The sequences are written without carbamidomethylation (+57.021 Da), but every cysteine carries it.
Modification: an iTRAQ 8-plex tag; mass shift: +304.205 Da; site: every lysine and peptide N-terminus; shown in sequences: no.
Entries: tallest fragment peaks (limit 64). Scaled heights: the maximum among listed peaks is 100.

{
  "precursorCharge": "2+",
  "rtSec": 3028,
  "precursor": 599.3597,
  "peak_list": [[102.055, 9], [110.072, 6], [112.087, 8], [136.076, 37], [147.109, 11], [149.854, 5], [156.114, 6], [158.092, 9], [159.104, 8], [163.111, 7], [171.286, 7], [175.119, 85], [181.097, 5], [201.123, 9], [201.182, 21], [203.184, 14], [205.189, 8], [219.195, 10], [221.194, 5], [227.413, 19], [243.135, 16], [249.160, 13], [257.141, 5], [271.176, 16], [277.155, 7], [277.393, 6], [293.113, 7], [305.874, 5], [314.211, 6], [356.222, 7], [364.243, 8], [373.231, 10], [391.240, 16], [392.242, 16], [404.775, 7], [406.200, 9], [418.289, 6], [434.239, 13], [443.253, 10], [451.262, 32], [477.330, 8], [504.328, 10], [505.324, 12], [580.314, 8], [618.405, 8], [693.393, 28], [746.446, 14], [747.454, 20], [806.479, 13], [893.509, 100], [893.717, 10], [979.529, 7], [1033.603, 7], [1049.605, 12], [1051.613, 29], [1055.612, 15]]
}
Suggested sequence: SILEYLR (secure, 98%)
Modifications: only the fixed ones
Formula: C48[13C]7H92N13[15N]O15
Monoisotopic mass: 1196.7072 Da
Error: -1.9 ppm
Bond coverage: 5 of 6
Measured neutral mass: 1196.705 Da
Identified fragments:
m/z 175.119: y1
m/z 451.262: y3
m/z 580.314: y4
m/z 693.393: y5
m/z 806.479: y6
m/z 392.242: b1
m/z 505.324: b2
m/z 618.405: b3
m/z 747.454: b4
m/z 158.092: y1-NH3
m/z 271.176: y2-NH3
m/z 434.239: y3-NH3
m/z 364.243: a1
m/z 477.330: a2
m/z 406.200: internal LEY
m/z 102.055: Imm-E
m/z 112.087: Imm-R-NH3
m/z 136.076: Imm-Y

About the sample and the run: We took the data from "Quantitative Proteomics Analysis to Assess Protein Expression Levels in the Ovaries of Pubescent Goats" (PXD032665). Organism: Capra hircus. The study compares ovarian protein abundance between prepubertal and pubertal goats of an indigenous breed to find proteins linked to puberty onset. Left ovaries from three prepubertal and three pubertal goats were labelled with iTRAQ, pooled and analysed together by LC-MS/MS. Experimental condition: strain: Anhui white goat; material: ovary; itraq mix: prepubertal and pubertal ovaries. Protease: trypsin. Instrument: Q Exactive HF.